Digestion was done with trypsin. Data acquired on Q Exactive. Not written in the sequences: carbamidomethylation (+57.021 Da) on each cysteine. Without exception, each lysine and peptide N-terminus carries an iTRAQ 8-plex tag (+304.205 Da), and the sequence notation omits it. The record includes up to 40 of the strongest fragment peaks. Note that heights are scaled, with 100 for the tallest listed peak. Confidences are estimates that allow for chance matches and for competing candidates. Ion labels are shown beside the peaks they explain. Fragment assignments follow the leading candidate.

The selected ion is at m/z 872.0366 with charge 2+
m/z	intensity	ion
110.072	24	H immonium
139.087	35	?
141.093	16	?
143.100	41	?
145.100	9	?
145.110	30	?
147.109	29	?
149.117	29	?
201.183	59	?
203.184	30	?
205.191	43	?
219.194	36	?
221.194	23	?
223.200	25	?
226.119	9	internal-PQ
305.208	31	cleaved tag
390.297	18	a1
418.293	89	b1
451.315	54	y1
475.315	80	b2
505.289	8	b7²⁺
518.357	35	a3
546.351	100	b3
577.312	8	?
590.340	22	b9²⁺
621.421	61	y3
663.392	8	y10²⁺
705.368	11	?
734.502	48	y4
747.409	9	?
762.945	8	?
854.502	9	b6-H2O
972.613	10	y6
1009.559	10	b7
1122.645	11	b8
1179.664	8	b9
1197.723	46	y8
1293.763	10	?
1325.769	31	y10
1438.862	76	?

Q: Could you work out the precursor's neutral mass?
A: The expression (m/z − 1.00728) × 2 evaluates to 1742.059 Da.

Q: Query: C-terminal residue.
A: Lysine (K)

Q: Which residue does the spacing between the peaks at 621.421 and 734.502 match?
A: The distance between the peaks is 113.081, which fits the residue mass of leucine or isoleucine (L/I), 113.084.

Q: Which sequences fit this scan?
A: LGAPQTHLGLK (very strong)